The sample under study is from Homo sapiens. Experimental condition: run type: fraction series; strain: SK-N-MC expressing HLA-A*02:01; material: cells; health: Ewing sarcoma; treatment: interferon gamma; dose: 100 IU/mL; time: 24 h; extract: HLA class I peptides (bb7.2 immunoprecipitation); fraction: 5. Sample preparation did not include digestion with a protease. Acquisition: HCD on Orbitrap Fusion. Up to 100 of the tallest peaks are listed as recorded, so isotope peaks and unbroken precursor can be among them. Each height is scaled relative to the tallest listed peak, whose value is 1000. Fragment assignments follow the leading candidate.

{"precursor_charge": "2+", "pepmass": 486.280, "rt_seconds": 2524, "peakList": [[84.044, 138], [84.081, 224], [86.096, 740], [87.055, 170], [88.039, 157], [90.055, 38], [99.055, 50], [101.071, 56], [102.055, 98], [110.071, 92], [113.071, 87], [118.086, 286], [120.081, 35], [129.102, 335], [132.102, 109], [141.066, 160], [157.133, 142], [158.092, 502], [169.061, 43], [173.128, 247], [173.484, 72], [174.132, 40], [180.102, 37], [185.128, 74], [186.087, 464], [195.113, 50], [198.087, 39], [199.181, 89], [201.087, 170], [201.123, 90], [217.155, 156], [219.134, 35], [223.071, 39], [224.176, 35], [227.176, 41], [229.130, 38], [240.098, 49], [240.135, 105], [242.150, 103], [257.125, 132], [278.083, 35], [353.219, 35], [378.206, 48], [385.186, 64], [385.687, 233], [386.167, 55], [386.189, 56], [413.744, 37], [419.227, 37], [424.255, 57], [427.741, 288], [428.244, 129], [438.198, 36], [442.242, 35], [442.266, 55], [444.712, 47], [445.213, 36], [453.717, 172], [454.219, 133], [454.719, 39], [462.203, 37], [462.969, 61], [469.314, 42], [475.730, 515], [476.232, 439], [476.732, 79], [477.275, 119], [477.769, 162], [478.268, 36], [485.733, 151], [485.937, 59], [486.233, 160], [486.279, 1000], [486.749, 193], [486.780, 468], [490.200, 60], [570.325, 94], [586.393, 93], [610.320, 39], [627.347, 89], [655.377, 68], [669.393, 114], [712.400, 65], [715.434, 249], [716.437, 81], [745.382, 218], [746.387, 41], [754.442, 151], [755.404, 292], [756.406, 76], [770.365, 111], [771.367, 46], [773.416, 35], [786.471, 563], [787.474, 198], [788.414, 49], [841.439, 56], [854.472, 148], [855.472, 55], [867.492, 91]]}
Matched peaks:
118.09: y1
217.16: y2
586.39: y5
715.43: y6
786.47: y7
186.09: b2
257.13: b3
386.17: b4
627.35: b6
755.40: b7
378.21: b7(2+)
854.47: b8
427.74: b8(2+)
169.06: b2-17
240.10: b3-17
610.32: b6-17
419.23: b8-17(2+)
87.06: a1
158.09: a2
229.13: a3
477.28: p-18(2+)
477.77: p-17(2+)
486.28: p(2+)
201.09: internal-AE
242.15: internal-LQ
442.27: internal-AEKL
469.31: internal-KLQV
84.04: Imm-E-18
84.08: Imm-K-17
86.10: Imm-L/I
101.07: Imm-Q
102.06: Imm-E
428.24: b8(2+)+i
478.27: p-17(2+)+i
486.78: p(2+)+i
716.44: y6+i
756.41: b7+i
787.47: y7+i
855.47: b8+i
Best hit: NAAEKLQVV, probability 99%
Modifications: none; Chemical formula: C42H74N12O14; Monoisotopic mass: 970.5447 Da; Intensity explained: 56%; Bond coverage: 6 of 8; Organism: Homo sapiens; Order taken from the database: N1-A2, K5-L6